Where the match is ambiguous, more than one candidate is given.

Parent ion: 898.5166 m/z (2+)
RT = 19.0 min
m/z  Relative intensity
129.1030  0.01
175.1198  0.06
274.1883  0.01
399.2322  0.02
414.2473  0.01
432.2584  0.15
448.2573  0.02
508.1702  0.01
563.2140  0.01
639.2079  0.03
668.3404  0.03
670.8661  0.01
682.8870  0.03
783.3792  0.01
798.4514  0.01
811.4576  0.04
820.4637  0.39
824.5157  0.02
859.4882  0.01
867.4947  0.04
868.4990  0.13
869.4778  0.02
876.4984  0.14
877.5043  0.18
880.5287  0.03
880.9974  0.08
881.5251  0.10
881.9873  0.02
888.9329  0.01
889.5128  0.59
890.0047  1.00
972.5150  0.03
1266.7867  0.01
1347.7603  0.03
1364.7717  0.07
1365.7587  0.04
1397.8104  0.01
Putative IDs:
1. RIEVGLRPQVTDTVGR (high, 90%)
Modifications: none; Calculated monoisotopic mass: 1795.0064 Da; Share of listed intensity explained: 70%; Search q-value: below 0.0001; Organism: Nitratidesulfovibrio vulgaris; Residues the ladder does not order: I2-E3, V4-R7, P8-D12, T13-G15
Identified fragments: 175.12 y1; 432.26 y4; 972.52 y9; 820.46 y15++; 399.23 b3; 824.52 b7; 1364.77 b12; 682.89 b12++; 811.46 b15++; 414.25 y4-H2O; 889.51 precursor-H2O++; 890.00 precursor-NH3++

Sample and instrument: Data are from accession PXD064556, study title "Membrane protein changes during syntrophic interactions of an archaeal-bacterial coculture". Species in the dataset: Nitratidesulfovibrio vulgaris str. Hildenborough and Methanococcus maripaludis S2. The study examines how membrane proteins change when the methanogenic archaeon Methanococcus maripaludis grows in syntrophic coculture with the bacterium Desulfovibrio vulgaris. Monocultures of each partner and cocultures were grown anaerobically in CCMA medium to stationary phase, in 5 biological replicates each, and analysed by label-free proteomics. Sample details: material: whole cells; medium: CCMA medium, anaerobic, 37 °C; time: stationary phase. The enzyme used for digestion was trypsin. Instrument: Orbitrap Exploris 480; fragmentation: HCD.